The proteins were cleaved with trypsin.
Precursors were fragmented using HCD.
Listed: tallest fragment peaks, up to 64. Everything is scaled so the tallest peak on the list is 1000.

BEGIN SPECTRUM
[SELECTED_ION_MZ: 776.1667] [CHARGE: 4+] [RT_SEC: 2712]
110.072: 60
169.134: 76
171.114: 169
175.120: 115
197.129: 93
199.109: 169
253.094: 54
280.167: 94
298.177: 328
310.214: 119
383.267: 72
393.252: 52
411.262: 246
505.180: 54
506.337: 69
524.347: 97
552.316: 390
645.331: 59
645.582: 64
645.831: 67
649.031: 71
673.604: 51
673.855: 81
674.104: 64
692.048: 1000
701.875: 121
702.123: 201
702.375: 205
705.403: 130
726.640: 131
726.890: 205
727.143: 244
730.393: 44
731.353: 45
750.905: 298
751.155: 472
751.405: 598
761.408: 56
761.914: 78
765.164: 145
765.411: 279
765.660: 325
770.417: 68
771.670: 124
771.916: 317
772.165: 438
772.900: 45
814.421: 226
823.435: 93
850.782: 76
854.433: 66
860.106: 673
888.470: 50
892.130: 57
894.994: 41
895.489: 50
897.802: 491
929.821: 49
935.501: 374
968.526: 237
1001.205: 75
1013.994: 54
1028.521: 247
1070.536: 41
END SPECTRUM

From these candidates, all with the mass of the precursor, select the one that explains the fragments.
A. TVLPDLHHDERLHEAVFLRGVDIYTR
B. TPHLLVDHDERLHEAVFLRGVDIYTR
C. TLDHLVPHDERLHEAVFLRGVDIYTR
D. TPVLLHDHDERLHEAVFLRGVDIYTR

TPVLLHDHDERLHEAVFLRGVDIYTR (D). How many b and y ions does each candidate match? 13 for A, 14 for B, 11 for C and 20 for D.

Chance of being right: 0.99
Ion assignments: 110.072 [imm(H)], 169.134 [int(PV-CO)], 171.114 [a2], 175.120 [y1], 197.129 [int(PV)], 199.109 [b2], 253.094 [int(HD)], 280.167 [b3-H2O], 298.177 [b3], 310.214 [int(PVL)], 383.267 [a4], 393.252 [b4-H2O], 411.262 [b4], 505.180 [int(HDHD)], 506.337 [b5-H2O], 524.347 [b5], 552.316 [y4], 649.031 [y16^3], 692.048 [y17^3], 701.875 [y23^4], 702.123 [y23^4 iso1], 702.375 [y23^4 iso2], 705.403 [y12^2], 726.640 [y24^4], 726.890 [y24^4 iso1], 727.143 [y24^4 iso2], 730.393 [y18^3], 750.905 [y25^4], 751.155 [y25^4 iso1], 751.405 [y25^4 iso2], 761.408 [y13-NH3^2], 761.914 [y13-NH3^2 iso1], 771.670 [parent-H2O^4], 771.916 [parent-NH3^4], 772.165 [parent-NH3^4 iso1], 814.421 [y20^3], 823.435 [y7], 850.782 [b22^3], 860.106 [y21^3], 888.470 [b23^3], 894.994 [y15^2], 895.489 [b8-H2O], 897.802 [y22^3], 935.501 [y23^3], 968.526 [y24^3], 1028.521 [b9]